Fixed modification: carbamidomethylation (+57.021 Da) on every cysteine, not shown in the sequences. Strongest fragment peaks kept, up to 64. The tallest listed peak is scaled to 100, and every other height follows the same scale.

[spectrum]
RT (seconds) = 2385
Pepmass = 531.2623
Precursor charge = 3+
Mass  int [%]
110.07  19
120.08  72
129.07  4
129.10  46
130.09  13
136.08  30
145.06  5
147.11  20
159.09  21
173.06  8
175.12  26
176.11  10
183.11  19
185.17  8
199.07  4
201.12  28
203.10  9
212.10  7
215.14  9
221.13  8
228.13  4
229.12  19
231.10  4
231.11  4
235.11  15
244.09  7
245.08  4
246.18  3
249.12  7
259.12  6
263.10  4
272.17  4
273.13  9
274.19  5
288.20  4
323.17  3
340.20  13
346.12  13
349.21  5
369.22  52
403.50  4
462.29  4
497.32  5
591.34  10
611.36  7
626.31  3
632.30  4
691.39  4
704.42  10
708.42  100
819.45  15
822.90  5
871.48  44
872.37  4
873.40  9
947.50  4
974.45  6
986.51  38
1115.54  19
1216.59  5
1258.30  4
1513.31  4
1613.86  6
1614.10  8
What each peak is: 175.12 [y1] | 272.17 [y2] | 369.22 [y3] | 497.32 [y4] | 611.36 [y5] | 708.42 [y6] | 871.48 [y7] | 986.51 [y8] | 1115.54 [y9] | 1216.59 [y10] | 229.12 [b2] | 691.39 [y6-NH3] | 201.12 [a2] | 203.10 [int. TE-CO] | 212.10 [int. PN] | 221.13 [int. FT-CO] | 231.10 [int. TE] | 231.11 [int. FT-H2O] | 235.11 [int. DF-CO] | 245.08 [int. ED] | 249.12 [int. FT] | 263.10 [int. DF] | 340.20 [int. PNK] | 346.12 [int. TED] | 120.08 [immonium F] | 136.08 [immonium Y]
Putative peptide: LDFTEDYPNKPPR, probability 0.99
Elemental formula: C72H106N18O23 | Calculated monoisotopic mass: 1590.7678 Da | Error: -1.7 ppm | Bonds covered: 11 of 12 | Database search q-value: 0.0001 | Protein: E2 ubiquitin-conjugating enzyme (Q2MK71) | Taxon: Schistosoma mansoni | Neutral mass: 1590.765 Da | Order not shown by the fragments: L1-D2

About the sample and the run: This sample is of Schistosoma mansoni origin. Conditions of this sample: material: esophageal fragment; time: adult, 45 days after mouse infection. Digestion was done with trypsin.